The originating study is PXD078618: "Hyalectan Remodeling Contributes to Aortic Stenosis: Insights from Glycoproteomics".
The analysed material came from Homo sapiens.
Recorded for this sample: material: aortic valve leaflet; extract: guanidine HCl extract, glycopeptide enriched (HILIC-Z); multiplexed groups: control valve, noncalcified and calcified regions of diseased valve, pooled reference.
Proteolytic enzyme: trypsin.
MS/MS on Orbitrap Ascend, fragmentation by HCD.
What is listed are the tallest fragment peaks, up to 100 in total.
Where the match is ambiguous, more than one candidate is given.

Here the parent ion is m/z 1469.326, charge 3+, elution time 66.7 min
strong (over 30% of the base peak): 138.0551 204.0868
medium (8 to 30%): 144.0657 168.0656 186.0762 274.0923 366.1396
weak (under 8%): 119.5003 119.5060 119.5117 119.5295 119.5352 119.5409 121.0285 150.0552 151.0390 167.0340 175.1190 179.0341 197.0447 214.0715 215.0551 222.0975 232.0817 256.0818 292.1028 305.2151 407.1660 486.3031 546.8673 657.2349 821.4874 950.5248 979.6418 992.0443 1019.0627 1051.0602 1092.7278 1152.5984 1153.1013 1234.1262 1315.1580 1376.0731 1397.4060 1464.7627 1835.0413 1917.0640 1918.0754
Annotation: no ion series assigned
Leading candidate: unidentified
Measured neutral mass: 4404.956 Da